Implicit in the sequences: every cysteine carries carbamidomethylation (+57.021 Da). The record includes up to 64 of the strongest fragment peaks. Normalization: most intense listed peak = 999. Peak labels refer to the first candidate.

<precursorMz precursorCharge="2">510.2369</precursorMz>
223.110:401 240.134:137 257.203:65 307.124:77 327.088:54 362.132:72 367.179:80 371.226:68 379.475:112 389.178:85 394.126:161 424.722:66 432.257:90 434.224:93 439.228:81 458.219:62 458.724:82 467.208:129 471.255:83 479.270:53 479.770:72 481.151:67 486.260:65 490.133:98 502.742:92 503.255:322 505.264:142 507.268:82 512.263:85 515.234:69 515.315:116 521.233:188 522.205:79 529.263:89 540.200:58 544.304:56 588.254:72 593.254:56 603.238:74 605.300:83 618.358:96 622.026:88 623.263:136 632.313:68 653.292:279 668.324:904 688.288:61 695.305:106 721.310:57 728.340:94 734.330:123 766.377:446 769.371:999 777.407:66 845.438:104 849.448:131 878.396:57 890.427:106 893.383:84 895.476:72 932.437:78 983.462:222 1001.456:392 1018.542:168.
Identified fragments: 505.264 is y4, 668.324 is y5, 769.371 is y6, 932.437 is y7, 223.110 is a2, 394.126 is internal YDD
Possible sequences:
#1 SYTYDDKK, probability 99%
Formula: C45H66N10O17
Precursor error: -1.5 ppm
Bonds covered: 4 of 7
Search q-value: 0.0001
Protein: YD repeat-containing protein (SAMN05444388_101773, A0A1M6Q5X7)
Position in protein: 193-200

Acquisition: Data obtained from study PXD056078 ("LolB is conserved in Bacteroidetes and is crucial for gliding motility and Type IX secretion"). In terms of species, the sample is from Flavobacterium johnsoniae. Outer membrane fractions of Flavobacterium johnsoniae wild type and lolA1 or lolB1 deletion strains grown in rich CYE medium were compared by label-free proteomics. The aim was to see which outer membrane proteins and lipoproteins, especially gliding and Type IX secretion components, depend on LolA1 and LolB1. Protease: trypsin. Tandem mass spectra were obtained on timsTOF Pro.